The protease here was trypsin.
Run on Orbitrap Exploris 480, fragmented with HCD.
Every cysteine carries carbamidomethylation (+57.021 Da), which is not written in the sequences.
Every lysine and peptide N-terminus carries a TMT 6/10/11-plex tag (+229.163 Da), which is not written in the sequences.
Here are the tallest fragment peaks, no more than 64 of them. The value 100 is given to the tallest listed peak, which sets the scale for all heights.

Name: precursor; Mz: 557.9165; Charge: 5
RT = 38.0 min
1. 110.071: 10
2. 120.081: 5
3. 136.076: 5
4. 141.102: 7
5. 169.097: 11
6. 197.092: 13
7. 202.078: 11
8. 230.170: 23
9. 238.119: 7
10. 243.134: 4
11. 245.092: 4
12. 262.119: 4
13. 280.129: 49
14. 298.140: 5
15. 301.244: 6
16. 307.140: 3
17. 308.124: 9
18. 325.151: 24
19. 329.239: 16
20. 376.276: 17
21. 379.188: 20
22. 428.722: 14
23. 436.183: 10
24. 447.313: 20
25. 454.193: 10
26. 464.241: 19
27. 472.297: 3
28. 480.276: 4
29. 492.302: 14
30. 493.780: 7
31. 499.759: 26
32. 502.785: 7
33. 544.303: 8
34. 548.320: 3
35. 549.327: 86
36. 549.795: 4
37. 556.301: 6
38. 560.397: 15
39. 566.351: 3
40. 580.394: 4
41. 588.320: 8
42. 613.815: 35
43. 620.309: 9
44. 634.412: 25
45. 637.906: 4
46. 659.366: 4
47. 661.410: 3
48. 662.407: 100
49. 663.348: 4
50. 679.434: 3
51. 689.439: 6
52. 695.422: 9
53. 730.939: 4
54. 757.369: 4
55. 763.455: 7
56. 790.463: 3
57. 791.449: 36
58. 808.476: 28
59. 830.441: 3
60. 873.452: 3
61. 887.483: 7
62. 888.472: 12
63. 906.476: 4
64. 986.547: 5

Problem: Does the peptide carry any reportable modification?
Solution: Nope.

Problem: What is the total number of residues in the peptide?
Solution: 20 residues.

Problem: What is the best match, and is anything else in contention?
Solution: AMGMHVAAIDVADDKLELAK (firm, 99%)

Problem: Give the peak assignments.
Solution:
110.07 → imm. H
230.17 → cleaved tag
376.28 → y_1
379.19 → b_5 2+
428.72 → b_6 2+
447.31 → y_2
464.24 → b_7 2+
499.76 → b_8 2+
556.30 → b_9 2+
560.40 → y_3
580.39 → y_6 2+
588.32 → int. DDK
613.82 → b_10 2+
620.31 → b_4
637.91 → y_7 2+
663.35 → b_11 2+
689.44 → y_4
695.42 → y_8 2+
730.94 → y_9 2+
757.37 → b_5